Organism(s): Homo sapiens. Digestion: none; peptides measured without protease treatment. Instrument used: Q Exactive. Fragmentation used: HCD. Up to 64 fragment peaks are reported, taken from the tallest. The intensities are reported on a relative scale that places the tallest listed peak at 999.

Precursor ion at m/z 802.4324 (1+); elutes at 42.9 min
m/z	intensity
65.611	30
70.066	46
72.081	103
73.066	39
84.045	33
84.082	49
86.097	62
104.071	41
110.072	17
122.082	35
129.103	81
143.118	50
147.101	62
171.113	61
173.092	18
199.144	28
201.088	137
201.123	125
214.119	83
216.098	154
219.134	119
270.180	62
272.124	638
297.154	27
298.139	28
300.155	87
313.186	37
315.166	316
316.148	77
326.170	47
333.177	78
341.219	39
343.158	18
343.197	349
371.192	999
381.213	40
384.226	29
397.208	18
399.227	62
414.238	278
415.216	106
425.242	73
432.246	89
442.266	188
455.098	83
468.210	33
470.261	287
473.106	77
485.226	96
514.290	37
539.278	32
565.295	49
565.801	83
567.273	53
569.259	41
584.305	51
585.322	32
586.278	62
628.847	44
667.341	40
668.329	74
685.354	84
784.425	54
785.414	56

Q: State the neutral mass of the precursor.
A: 801.425 Da, from (m/z − 1.00728) × 1.

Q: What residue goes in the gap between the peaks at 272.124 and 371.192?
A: Subtraction gives 99.068, which matches the residue mass of valine (V) (99.068).

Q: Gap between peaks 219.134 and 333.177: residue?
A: Observed difference: 114.043. Matching residue: asparagine (N). Residue mass: 114.043.

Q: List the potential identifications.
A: AEAVVNTV
Estimated confidence: very high, 99%

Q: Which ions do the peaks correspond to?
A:
  371.192 b4
  272.124 b3
  343.197 a4
  315.166 y3-18
  470.261 b5
  414.238 y4-18
  442.266 a5
  216.098 internal NT
  201.088 b2
  201.123 y2-18
  219.134 y2
  415.216 y4-17
  72.081 imm. V
  432.246 y4
  300.155 internal EAV
  685.354 b7
  214.119 internal VN
  333.177 y3
  668.329 b7-17
  399.227 internal EAVV
  270.180 internal AVV
  171.113 internal AV
  784.425 precursor-18
  567.273 b6-17
  584.305 b6
  143.118 internal AV-28
  667.341 b7-18
  313.186 internal VVN
  514.290 y5-17
  84.045 imm. E-18
  585.322 y6-17
  384.226 internal AVVN
  199.144 internal VV
  173.092 a2

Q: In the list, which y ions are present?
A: y2, y3 and y4.

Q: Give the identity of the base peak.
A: The m/z 371.192 peak is b4, meaning the first 4 residues (AEAV), charge 1+.